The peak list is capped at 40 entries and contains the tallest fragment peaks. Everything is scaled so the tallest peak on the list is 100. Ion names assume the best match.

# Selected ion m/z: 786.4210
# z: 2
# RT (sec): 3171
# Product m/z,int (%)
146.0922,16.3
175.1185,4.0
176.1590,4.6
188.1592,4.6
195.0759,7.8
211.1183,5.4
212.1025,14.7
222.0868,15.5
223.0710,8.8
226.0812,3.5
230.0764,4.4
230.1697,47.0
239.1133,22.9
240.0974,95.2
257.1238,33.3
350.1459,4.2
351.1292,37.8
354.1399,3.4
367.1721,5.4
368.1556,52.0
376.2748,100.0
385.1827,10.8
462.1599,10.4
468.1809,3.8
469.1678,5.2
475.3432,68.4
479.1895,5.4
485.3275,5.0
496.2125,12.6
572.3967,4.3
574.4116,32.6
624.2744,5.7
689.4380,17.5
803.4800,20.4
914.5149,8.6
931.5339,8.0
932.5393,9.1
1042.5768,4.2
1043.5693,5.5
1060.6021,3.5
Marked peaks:
376.2748  y1
240.0974  b2-NH3
475.3432  y2
368.1556  b3-NH3
230.1697  whole tag
257.1238  b2
574.4116  y3
239.1133  b2-H2O
803.4800  y5
689.4380  y4
496.2125  b4-NH3
385.1827  b3
932.5393  y6 iso1
914.5149  y6-NH3
931.5339  y6
624.2744  b5-NH3
367.1721  b3-H2O
230.0764  internal-ND
1042.5768  y7-NH3
Sequences that fit:
1. QQQQQQNDVVK(+229.16) (prob. 0.99)
PTMs: a TMT 6/10/11-plex tag on K11; Elemental formula: C62[13C]4H111N20[15N]O23; Monoisotopic mass: 1570.8266 Da; Error: +0.5 ppm; Bond coverage: 8 of 10; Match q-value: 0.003; Protein: Ras-related protein Rab-35 (RAB35, Q15286); Protein positions: 179-189; Species: Homo sapiens; Neutral mass: 1570.827 Da; Residues the ladder does not order: none

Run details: Biological source: Homo sapiens. Recorded for this sample: strain: KKU-213; material: biliary tract cancer cells; extract: whole proteome. enzyme=trypsin. For these measurements the instrument was Q Exactive.